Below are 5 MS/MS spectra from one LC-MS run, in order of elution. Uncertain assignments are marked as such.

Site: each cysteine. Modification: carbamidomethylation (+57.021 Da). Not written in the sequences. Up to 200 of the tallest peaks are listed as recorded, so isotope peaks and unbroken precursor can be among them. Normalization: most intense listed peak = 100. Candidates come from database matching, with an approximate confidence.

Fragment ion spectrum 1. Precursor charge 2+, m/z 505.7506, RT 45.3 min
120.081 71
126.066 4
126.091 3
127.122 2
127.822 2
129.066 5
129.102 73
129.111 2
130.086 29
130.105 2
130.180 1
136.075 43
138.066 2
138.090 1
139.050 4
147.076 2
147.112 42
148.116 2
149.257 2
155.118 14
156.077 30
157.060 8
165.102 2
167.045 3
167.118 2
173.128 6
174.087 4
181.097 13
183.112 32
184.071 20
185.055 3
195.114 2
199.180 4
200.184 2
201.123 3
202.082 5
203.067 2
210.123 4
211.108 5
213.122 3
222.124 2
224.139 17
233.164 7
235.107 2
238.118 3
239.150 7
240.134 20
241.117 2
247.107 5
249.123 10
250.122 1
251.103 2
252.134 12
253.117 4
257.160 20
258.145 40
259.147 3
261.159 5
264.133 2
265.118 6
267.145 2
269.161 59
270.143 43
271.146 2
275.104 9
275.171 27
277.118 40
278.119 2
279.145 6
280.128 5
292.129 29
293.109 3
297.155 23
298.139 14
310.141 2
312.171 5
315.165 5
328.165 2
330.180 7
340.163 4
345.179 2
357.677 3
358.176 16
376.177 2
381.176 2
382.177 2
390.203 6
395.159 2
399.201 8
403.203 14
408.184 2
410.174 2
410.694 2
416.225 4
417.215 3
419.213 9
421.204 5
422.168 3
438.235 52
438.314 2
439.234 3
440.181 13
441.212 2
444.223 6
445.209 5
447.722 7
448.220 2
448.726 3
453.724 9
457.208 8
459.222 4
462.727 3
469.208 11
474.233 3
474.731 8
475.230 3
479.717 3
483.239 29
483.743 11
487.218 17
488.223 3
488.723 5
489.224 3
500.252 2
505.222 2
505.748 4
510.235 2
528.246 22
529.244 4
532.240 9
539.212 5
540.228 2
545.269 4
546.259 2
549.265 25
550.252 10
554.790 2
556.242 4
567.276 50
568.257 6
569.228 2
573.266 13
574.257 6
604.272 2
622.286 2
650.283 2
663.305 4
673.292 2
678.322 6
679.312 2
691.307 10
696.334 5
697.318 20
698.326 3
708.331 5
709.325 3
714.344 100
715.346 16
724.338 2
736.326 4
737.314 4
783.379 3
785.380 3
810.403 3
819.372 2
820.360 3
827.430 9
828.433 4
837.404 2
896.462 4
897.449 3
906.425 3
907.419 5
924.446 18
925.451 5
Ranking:
1. NS(-18.01)LFEYQK (prob. 90%)
Fragment ions:
- 147.11: y1+
- 275.17: y2+
- 438.24: y3+
- 567.28: y4+
- 714.34: y5+
- 357.68: y5++
- 827.43: y6+
- 184.07: b2+
- 297.16: b3+
- 444.22: b4+
- 573.27: b5+
- 736.33: b6+
- 129.10: y1-H2O+
- 130.09: y1-NH3+
- 257.16: y2-H2O+
- 258.15: y2-NH3+
- 421.20: y3-NH3+
- 549.27: y4-H2O+
- 550.25: y4-NH3+
- 696.33: y5-H2O+
- 697.32: y5-NH3+
- 810.40: y6-NH3+
- 167.05: b2-NH3+
- 279.15: b3-H2O+
- 280.13: b3-NH3+
- 556.24: b5-NH3+
- 156.08: a2+
- 269.16: a3+
- 416.23: a4+
- 545.27: a5+
- 708.33: a6+
- 505.75: p++
- 155.12: internal-S(-18.01)L-CO
- 165.10: internal-S(-18.01)L-H2O
- 183.11: internal-S(-18.01)L
- 233.16: internal-LF-CO
- 249.12: internal-FE-CO
- 261.16: internal-LF
- 264.13: internal-YQ-CO
- 277.12: internal-FE
- 292.13: internal-YQ
- 312.17: internal-S(-18.01)LF-H2O
- 330.18: internal-S(-18.01)LF
- 390.20: internal-LFE
- 422.17: internal-FEY-H2O
- 440.18: internal-FEY
- 459.22: internal-S(-18.01)LFE
- 120.08: F immonium
- 136.08: Y immonium
- 130.11: y1-H2O+ 13C
- 148.12: y1+ 13C
- 259.15: y2-NH3+ 13C
- 278.12: internal-FE 13C
- 439.23: y3+ 13C
- 698.33: y5-NH3+ 13C
- 715.35: y5+ 13C
- 828.43: y6+ 13C

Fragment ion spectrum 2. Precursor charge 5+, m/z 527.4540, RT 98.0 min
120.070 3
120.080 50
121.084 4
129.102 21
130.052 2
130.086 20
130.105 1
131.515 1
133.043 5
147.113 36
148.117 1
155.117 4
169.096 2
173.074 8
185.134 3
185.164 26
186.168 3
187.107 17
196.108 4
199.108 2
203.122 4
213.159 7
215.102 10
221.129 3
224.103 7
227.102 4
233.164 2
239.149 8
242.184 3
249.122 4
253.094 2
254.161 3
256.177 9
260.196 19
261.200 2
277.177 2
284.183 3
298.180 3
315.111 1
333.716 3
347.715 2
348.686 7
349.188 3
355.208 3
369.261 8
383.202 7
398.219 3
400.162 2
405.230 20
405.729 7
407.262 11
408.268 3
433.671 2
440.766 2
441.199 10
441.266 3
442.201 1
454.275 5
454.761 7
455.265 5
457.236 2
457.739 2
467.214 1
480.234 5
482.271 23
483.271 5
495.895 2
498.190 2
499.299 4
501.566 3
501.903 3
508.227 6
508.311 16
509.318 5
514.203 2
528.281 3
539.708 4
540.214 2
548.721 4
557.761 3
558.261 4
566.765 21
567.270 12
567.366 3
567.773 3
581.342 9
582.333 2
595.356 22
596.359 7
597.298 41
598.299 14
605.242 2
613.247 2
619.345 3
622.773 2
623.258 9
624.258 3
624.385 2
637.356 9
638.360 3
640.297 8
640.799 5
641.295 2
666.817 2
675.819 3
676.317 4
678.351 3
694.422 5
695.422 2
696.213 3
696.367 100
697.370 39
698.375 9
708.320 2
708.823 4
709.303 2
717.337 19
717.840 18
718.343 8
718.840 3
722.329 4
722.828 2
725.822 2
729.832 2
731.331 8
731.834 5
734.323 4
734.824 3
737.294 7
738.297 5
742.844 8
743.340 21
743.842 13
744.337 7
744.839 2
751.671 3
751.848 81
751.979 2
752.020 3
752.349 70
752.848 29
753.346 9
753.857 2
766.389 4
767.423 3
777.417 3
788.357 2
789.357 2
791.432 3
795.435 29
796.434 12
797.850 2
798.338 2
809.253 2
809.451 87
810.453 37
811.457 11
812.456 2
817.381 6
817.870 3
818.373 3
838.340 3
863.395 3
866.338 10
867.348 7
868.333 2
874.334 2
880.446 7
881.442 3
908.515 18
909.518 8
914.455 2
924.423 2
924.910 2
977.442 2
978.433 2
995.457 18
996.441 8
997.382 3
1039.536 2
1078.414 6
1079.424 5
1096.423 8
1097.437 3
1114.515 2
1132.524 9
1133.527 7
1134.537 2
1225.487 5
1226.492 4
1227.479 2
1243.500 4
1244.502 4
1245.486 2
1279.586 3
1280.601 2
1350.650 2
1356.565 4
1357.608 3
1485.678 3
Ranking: unassigned

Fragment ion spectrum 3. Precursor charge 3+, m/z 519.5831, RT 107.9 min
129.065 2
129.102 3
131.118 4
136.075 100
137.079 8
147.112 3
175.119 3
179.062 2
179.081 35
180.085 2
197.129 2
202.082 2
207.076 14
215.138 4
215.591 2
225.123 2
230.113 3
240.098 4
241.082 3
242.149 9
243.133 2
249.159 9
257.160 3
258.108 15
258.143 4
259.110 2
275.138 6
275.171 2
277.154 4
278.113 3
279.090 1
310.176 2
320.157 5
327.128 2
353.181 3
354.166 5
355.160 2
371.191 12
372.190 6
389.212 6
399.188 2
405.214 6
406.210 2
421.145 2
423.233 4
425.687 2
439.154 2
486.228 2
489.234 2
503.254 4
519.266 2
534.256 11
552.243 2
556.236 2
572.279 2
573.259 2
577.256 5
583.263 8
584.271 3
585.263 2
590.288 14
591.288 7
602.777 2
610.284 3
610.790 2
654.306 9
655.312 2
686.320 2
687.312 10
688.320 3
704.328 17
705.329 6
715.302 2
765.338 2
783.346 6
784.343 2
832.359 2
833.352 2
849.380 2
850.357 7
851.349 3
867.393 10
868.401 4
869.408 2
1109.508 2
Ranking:
1. (+43.01)-YLQEIYNSNNQK (prob. 85%)
2. another sequence or form (prob. 15%)
Fragment ions:
- 147.11: y1+
- 275.17: y2+
- 389.21: y3+
- 503.25: y4+
- 590.29: y5+
- 704.33: y6+
- 867.39: y7+
- 1109.51: y9+
- 207.08: b1+
- 320.16: b2+
- 577.26: b4+
- 129.10: y1-H2O+
- 257.16: y2-H2O+
- 258.14: y2-NH3+
- 486.23: y4-NH3+
- 572.28: y5-H2O+
- 573.26: y5-NH3+
- 686.32: y6-H2O+
- 687.31: y6-NH3+
- 849.38: y7-H2O+
- 850.36: y7-NH3+
- 425.69: y7-NH3++
- 610.28: y10-H2O++
- 179.08: a1+
- 202.08: internal-NS
- 215.14: internal-EI-CO
- 225.12: internal-EI-H2O
- 230.11: internal-QE-CO
- 240.10: internal-QE-H2O
- 242.15: internal-LQ
- 243.13: internal-EI
- 249.16: internal-IY-CO
- 258.11: internal-QE
- 277.15: internal-IY
- 278.11: internal-YN
- 353.18: internal-LQE-H2O
- 371.19: internal-LQE
- 534.26: internal-QEIY
- 136.08: Y immonium
- 137.08: Y immonium 13C
- 180.09: a1+ 13C
- 259.11: internal-QE 13C
- 591.29: y5+ 13C
- 610.79: y10-H2O++ 13C
- 688.32: y6-NH3+ 13C
- 705.33: y6+ 13C
- 868.40: y7+ 13C
- 869.41: y7+ 13C2

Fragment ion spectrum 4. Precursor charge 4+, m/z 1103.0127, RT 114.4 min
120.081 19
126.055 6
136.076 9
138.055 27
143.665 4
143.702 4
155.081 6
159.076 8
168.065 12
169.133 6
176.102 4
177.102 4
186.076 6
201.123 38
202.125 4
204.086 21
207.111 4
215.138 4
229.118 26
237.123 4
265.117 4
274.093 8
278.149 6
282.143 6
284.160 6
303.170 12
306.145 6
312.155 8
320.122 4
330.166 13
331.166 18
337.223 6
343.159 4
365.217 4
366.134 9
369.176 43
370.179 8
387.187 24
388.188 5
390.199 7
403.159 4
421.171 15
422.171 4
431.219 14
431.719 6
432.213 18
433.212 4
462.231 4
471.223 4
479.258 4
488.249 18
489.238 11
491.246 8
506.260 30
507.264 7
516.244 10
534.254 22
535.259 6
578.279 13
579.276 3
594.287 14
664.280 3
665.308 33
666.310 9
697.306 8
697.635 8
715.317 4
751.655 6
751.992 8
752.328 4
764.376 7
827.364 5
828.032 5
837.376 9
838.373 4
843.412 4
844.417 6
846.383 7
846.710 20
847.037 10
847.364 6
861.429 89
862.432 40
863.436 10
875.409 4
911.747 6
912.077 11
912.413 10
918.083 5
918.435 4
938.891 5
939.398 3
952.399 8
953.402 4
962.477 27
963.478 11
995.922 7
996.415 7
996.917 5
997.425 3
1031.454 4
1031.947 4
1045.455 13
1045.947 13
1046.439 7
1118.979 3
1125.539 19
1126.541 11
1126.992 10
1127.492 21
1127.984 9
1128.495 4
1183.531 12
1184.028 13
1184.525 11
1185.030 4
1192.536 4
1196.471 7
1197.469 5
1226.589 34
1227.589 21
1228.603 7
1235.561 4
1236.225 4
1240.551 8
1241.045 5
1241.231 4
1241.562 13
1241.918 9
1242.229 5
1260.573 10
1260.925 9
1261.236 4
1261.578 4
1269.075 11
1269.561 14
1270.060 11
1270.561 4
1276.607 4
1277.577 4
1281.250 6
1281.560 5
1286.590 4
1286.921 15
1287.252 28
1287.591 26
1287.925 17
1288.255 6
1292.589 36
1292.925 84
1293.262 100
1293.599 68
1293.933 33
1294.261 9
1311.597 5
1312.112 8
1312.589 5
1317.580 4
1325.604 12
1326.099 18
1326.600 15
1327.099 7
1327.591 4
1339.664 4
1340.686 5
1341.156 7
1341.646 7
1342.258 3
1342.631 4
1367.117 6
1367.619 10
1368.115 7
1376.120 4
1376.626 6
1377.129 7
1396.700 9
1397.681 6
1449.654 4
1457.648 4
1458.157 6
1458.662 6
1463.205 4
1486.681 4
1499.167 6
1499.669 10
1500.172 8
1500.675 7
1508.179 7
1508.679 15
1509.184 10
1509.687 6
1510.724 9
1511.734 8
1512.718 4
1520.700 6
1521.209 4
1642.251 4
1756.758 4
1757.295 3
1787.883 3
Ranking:
1. DLTGFPGPLNDQDNEDCINRHNVYIN(+0.98)GITYTPVSSTNEK (prob. 70%)
2. DLTGFPGPLNDQDNEDCINRHNVYINGITYTPVSSTNEK at M+1 (prob. 10%)
3. DLTGFPGPLNDQDNEDCINRHN(+0.98)VYINGITYTPVSSTNEK (prob. 5%)
4. another sequence or form (prob. 15%)
Fragment ions, taking the likeliest candidate:
- 390.20: y3+
- 491.25: y4+
- 578.28: y5+
- 665.31: y6+
- 764.38: y7+
- 861.43: y8+
- 431.22: y8++
- 962.48: y9+
- 1125.54: y10+
- 1226.59: y11+
- 1339.66: y12+
- 1396.70: y13+
- 1787.88: y16+
- 1341.16: y23++
- 1241.23: y32+++
- 1292.59: y34+++
- 229.12: b2+
- 330.17: b3+
- 387.19: b4+
- 534.25: b5+
- 1449.65: b25++
- 1183.53: b31+++
- 237.12: y4-H2O++
- 843.41: y8-H2O+
- 312.16: b3-H2O+
- 369.18: b4-H2O+
- 516.24: b5-H2O+
- 1127.49: b20-H2O++
- 201.12: a2+
- 506.26: a5+
- 155.08: internal-PG
- 159.08: internal-TG
- 215.14: internal-LT
- 265.12: internal-TY
- 284.16: internal-PVS
- 306.15: internal-TGF
- 343.16: internal-LND
- 365.22: internal-PGPL
- 471.22: internal-LNDQ
- 479.26: internal-PGPLN
- 594.29: internal-PGPLND
- 120.08: F immonium
- 136.08: Y immonium
- 202.13: a2+ 13C
- 370.18: b4-H2O+ 13C
- 388.19: b4+ 13C
- 431.72: y8++ 13C
- 507.26: a5+ 13C
- 535.26: b5+ 13C
- 666.31: y6+ 13C
- 862.43: y8+ 13C
- 863.44: y8+ 13C2
- 963.48: y9+ 13C
- 1126.54: y10+ 13C
- 1127.98: b20-H2O++ 13C
- 1128.50: b20-H2O++ 13C2
- 1227.59: y11+ 13C
- 1228.60: y11+ 13C2
- 1241.56: y32+++ 13C
- 1292.93: y34+++ 13C
- 1293.26: y34+++ 13C2
- 1293.60: y34+++ 13C3
- 1341.65: y23++ 13C

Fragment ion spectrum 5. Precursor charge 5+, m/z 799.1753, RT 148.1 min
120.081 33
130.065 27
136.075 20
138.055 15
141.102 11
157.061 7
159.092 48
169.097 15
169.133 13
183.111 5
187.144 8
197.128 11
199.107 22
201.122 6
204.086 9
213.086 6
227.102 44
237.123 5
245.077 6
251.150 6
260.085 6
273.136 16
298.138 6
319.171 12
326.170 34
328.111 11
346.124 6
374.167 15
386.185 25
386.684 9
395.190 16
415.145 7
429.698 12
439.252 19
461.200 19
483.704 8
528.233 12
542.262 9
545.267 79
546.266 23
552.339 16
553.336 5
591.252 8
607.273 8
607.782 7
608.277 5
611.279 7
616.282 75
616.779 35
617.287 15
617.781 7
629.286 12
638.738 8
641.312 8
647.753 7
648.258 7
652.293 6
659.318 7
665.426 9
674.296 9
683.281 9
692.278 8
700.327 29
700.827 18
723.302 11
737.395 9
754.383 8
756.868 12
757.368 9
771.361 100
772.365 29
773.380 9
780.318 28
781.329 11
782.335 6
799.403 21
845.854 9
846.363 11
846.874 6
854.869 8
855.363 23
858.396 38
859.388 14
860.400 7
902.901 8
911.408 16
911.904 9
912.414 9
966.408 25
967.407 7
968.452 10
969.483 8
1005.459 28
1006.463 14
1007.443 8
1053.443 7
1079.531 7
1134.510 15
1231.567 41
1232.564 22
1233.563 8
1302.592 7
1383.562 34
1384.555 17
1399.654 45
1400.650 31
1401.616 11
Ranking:
1. LHDNQN(+0.98)GWSGDSAPVELILSDETLPAPEFSPEPESGR (prob. 80%)
2. LHDN(+0.98)QNGWSGDSAPVELILSDETLPAPEFSPEPESGR (prob. 10%)
3. LHDNQ(+0.98)NGWSGDSAPVELILSDETLPAPEFSPEPESGR (prob. 5%)
The fragments leave the site open.
Fragment ions, taking the likeliest candidate:
- 319.17: y3+
- 545.27: y5+
- 273.14: y5++
- 674.30: y6+
- 771.36: y7+
- 386.19: y7++
- 858.40: y8+
- 429.70: y8++
- 1005.46: y9+
- 1134.51: y10+
- 1231.57: y11+
- 616.28: y11++
- 1302.59: y12+
- 1399.65: y13+
- 700.33: y13++
- 756.87: y14++
- 251.15: b2+
- 723.30: b6+
- 780.32: b7+
- 966.41: b8+
- 483.70: b8++
- 1053.44: b9+
- 1383.56: b13+
- 692.28: b13++
- 854.87: b16++
- 911.41: b17++
- 528.23: y5-NH3+
- 607.27: y11-H2O++
- 591.25: b5-NH3+
- 647.75: b12-H2O++
- 648.26: b12-NH3++
- 683.28: b13-H2O++
- 845.85: b16-H2O++
- 846.36: b16-NH3++
- 902.90: b17-NH3++
- 141.10: internal-AP-CO
- 169.10: internal-AP
- 169.13: internal-PV-CO
- 183.11: internal-LS-H2O
- 197.13: internal-PV
- 199.11: internal-PE-CO
- 201.12: internal-LS
- 227.10: internal-PE
- 245.08: internal-DE
- 260.09: internal-SGD
- 298.14: internal-APE
- 326.17: internal-PVE
- 328.11: internal-DET-H2O
- 346.12: internal-DET
- 395.19: internal-PAPE
- 439.25: internal-PVEL
- 461.20: internal-PEFS
- 542.26: internal-PAPEF
- 552.34: internal-PVELI
- 665.43: internal-PVELIL
- 120.08: F immonium
- 159.09: W immonium
- 386.68: y7++ 13C
- 546.27: y5+ 13C
- 616.78: y11++ 13C
- 617.29: y11++ 13C2
- 700.83: y13++ 13C
- 757.37: y14++ 13C
- 772.37: y7+ 13C
- 911.90: b17++ 13C
- 967.41: b8+ 13C
- 1006.46: y9+ 13C
- 1232.56: y11+ 13C
- 1233.56: y11+ 13C2
- 1384.56: b13+ 13C
- 1400.65: y13+ 13C

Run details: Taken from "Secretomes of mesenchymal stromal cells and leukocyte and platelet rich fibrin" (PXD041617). Material from Homo sapiens was analysed. The sample: material: L-PRF conditioned medium; extract: conditioned medium, 3 kDa ultrafiltration. Digestion protease: trypsin. Instrument: LTQ Orbitrap Elite; fragmentation: HCD.